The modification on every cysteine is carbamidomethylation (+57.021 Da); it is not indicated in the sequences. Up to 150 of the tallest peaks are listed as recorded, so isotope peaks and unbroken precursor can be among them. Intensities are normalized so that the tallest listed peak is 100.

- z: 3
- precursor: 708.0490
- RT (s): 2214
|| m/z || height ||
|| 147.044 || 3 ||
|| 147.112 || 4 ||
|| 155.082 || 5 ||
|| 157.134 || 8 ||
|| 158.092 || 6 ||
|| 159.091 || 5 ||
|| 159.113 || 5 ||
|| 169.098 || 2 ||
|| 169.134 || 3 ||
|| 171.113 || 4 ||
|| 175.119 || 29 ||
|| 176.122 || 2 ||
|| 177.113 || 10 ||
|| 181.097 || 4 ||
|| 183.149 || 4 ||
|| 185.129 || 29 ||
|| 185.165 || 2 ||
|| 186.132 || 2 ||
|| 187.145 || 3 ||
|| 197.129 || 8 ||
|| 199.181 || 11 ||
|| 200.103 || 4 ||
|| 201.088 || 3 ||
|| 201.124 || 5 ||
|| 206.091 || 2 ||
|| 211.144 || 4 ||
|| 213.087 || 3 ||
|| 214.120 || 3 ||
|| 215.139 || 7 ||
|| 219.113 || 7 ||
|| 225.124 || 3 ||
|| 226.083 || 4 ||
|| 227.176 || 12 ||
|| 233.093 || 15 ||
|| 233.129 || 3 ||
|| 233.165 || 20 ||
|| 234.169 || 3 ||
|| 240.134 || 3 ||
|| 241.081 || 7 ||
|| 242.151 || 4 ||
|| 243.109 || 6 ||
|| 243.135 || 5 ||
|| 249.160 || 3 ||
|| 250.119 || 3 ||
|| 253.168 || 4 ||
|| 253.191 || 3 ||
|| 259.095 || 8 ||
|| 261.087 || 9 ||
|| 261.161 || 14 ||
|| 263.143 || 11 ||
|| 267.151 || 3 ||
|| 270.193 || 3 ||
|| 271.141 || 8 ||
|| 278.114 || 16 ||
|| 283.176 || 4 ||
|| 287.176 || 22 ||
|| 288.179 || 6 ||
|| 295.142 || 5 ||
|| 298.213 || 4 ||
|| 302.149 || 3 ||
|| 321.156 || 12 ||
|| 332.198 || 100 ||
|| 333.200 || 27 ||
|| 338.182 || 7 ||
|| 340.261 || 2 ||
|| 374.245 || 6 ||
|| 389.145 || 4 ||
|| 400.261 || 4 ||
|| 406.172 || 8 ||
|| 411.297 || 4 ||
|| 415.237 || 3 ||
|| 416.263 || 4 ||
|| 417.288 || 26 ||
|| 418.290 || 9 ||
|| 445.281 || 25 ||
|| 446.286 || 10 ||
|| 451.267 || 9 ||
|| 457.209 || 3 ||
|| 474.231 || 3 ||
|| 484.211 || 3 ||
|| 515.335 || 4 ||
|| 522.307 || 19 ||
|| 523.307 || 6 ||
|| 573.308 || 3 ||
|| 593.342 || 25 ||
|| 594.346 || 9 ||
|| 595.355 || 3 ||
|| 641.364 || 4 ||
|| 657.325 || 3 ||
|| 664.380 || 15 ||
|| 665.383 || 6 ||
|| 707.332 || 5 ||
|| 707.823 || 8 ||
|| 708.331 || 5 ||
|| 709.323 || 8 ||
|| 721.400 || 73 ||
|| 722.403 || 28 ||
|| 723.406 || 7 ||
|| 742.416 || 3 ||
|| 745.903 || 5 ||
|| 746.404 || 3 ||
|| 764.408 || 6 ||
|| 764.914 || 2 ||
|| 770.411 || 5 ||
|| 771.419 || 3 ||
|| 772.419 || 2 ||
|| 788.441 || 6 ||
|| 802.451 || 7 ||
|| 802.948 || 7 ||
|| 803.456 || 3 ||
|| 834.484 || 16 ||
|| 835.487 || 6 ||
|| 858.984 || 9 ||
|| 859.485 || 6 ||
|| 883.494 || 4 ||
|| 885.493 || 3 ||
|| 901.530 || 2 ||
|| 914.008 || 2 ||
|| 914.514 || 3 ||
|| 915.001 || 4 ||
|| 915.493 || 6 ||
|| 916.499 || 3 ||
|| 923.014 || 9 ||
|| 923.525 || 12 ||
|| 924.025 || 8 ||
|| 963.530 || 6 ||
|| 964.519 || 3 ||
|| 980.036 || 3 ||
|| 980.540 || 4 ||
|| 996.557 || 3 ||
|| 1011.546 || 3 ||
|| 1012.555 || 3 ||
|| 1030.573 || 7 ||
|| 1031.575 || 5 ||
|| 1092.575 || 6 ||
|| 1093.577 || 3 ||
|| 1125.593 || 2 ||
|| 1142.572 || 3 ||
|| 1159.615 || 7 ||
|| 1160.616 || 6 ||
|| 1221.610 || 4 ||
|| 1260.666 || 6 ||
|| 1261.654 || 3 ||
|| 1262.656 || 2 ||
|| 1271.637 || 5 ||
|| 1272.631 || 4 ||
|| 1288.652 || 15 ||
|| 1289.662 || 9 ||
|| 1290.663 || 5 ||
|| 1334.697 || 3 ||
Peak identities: 175.119 y1 +R, 338.182 y2 +Y, 451.267 y3 +I, 522.307 y4 +A, 593.342 y5 +A, 664.380 y6 +A, 721.400 y7 +G, 834.484 y8 +L, 963.530 y9 +E, 1092.575 y10 +E, 1221.610 y11 +E, 1334.697 y12 +I, 745.903 y13^2 +R, 802.451 y14^2 +L, 858.984 y15^2 +L, 923.014 y16^2 +Q, 980.036 y17^2 +N, 278.114 b2 +YN, 406.172 b3 +Q, 788.441 b6 +LLR, 901.530 b7 +I, 1030.573 b8 +E, 1159.615 b9 +E, 1288.652 b10 +E, 158.092 y1-NH3, 321.156 y2-NH3, 914.008 y16-H2O^2, 914.514 y16-NH3^2, 261.087 b2-NH3, 389.145 b3-NH3, 1142.572 b9-NH3, 1271.637 b10-NH3, 250.119 a2, 1260.666 a10, 200.103 int GAA, 214.120 int AAA, 242.151 int LGA, 271.141 int GAAA, 176.122 y1 13C, 523.307 y4 13C, 594.346 y5 13C, 665.383 y6 13C, 722.403 y7 13C, 723.406 y7 13C2, 746.404 y13^2 13C, 802.948 y14^2 13C, 803.456 y14^2 13C2, 835.487 y8 13C, 859.485 y15^2 13C, 980.540 y17^2 13C, 1031.575 b8 13C, 1093.577 y10 13C, 1160.616 b9 13C, 1272.631 b10-NH3 13C, 1289.662 b10 13C, 1290.663 b10 13C2
Ranking:
* YNQLLRIEEELGAAAIYR	99%
Chemical formula: C95H152N26O29 | Mass error: +1.6 ppm | From protein: Enolase (eno, A0A0K2GFS9) | Location: 402-419 | Taxon: Nitrospira moscoviensis | Residues the ladder does not order: none

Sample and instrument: The sample originates from Nitrospira moscoviensis. Protein digestion was performed with trypsin. What were the spectra measured on? Q Exactive.